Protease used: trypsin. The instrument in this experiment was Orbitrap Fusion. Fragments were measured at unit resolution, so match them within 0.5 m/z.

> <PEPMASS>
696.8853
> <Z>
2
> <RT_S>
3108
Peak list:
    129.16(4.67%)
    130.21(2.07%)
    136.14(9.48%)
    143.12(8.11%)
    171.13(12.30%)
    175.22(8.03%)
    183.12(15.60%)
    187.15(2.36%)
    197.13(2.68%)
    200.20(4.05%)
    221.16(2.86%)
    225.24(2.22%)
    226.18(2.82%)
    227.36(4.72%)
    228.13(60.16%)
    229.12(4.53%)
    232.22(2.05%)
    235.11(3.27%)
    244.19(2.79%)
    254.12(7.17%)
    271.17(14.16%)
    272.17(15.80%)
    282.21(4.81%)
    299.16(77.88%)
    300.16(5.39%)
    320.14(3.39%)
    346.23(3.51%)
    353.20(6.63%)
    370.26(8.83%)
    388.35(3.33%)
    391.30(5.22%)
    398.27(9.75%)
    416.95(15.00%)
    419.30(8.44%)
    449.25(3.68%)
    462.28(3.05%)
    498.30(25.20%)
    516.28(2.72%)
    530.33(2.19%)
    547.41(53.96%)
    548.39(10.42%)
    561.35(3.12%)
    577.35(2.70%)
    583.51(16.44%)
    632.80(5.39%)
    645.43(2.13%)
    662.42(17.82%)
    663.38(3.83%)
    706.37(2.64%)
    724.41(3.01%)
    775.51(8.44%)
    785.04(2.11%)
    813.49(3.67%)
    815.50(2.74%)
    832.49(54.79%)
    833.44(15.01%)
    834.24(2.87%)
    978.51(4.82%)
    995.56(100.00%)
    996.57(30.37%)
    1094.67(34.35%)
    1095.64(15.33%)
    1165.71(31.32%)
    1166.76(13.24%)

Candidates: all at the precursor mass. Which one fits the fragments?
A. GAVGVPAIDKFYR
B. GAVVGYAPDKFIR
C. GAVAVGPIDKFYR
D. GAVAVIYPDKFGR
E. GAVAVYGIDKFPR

Option E: GAVAVYGIDKFPR. Counting the matched b and y ions gives 6 for A, 9 for B, 12 for C, 13 for D and 20 for E.

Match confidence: 0.99
Peak identities: {"y8": 995.56, "b4": 299.16, "b3": 228.13, "y7": 832.49, "y4": 547.41, "y9": 1094.67, "y10": 1165.71, "y8 isotope": 996.57, "y8²⁺": 498.30, "y5": 662.42, "y10²⁺": 583.51, "y2": 272.17, "y9 isotope": 1095.64, "y7 isotope": 833.44, "y7²⁺": 416.95, "a4": 271.17, "y10 isotope": 1166.76, "y4 isotope": 548.39, "b5": 398.27, "Imm-Y": 136.14, "a5": 370.26, "y6": 775.51, "y3": 419.30, "y1": 175.22, "y2-H2O": 254.12, "y8-NH3": 978.51, "b4-NH3": 282.21, "b2": 129.16, "a3": 200.20, "y5 isotope": 663.38, "y6²⁺": 388.35, "b6": 561.35, "y7-NH3": 815.50, "y4-NH3": 530.33, "y5-NH3": 645.43}